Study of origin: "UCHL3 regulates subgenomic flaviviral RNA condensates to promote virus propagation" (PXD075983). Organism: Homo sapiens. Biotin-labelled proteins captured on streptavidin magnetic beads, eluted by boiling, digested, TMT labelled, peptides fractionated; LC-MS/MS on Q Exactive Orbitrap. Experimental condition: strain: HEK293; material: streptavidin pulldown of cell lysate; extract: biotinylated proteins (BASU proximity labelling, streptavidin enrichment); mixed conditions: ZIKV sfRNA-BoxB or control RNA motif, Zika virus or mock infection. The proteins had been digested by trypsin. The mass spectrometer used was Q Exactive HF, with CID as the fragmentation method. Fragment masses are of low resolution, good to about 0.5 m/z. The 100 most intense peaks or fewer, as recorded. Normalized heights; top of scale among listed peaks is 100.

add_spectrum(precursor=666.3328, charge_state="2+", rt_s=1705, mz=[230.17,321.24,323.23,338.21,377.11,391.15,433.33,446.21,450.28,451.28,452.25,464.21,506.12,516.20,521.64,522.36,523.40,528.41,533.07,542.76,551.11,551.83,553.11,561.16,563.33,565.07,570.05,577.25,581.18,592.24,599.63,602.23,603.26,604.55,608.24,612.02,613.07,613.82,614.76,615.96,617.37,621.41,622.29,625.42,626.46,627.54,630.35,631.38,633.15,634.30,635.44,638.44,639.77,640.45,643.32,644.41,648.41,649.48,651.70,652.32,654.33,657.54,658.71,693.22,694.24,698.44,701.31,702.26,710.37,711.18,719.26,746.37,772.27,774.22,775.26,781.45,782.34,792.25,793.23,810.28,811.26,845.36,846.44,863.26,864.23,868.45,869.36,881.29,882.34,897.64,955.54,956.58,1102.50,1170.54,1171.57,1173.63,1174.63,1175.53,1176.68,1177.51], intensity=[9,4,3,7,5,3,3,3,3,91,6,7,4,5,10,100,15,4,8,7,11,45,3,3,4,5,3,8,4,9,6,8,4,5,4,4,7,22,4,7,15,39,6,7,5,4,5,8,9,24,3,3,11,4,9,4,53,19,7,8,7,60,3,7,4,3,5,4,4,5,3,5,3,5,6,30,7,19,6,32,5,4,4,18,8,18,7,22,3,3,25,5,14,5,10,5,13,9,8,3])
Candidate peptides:
1) TQM(ox)SSC(cam)VAK(tmtpro) - 99%
Modified residues: oxidation on M3, carbamidomethylation on C6 and a TMTpro tag on K9
Theoretical neutral mass: 1330.6546 Da
Error: -2.6 ppm
Share of listed intensity explained: 54%
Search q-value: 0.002
Protein's organism: Homo sapiens
Neutral mass: 1330.651 Da
Order not fixed by the main ion series: T1-Q2
Labelled peaks:
b2	230.17
b3	377.11
b4-H2O	446.21
y1	451.28
y1 iso1	452.25
b4	464.21
y2	522.36
y2 iso1	523.40
b5	551.11
y7^2+	551.83
y3	621.41
y3 iso1	622.29
p-H2O^2+	657.54
b6-H2O	693.22
b6	711.18
y4	781.45
b7-H2O	792.25
b7	810.28
b7 iso1	811.26
b8-H2O	863.26
y5	868.45
y5 iso1	869.36
b8	881.29
b8 iso1	882.34
y6	955.54
y6 iso1	956.58
y7	1102.50